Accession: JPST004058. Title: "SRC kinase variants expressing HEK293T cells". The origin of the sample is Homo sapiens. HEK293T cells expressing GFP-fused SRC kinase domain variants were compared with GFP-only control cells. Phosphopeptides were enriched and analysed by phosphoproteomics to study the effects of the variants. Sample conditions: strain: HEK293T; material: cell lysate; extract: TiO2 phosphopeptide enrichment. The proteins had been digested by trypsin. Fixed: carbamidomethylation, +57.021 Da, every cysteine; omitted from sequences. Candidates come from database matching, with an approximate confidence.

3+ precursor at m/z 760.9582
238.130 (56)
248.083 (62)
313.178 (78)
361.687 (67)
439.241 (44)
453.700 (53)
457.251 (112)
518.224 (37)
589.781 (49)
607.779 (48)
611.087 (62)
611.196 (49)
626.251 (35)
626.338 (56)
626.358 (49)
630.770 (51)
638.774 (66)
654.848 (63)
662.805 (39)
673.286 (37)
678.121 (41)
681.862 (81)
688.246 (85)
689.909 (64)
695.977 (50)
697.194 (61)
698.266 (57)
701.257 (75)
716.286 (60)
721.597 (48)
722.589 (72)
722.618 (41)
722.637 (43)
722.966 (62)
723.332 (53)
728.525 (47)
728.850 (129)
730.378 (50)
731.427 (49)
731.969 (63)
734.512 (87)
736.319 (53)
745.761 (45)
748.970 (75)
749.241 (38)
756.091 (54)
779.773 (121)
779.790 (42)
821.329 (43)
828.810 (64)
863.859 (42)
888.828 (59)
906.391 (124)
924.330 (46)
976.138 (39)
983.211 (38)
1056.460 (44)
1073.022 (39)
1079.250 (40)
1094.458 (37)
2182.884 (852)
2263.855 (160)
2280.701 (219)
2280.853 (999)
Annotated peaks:
- 457.251: y4
- 313.178: y6²⁺
- 906.391: y8
- 453.700: y8²⁺
- 518.224: y9²⁺
- 638.774: y12²⁺
- 779.790: y14²⁺
- 698.266: y20³⁺
- 626.251: b7
- 688.246: b14²⁺
- 439.241: y4-H2O
- 589.781: y12-H3PO4²⁺
- 673.286: y13-H3PO4²⁺
- 779.773: b16-H3PO4²⁺
Call: TSGGDHAPDS[Phospho]PSGENS[Phospho]PAPQGR (90%)
Modified residues: phosphorylation on S10 and phosphorylation on S16
Elemental formula: C84H131N29O42P2
Precursor error: +2.0 ppm
Share of listed intensity explained: 16%
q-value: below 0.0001
Species: Homo sapiens
Precursor neutral mass: 2279.853 Da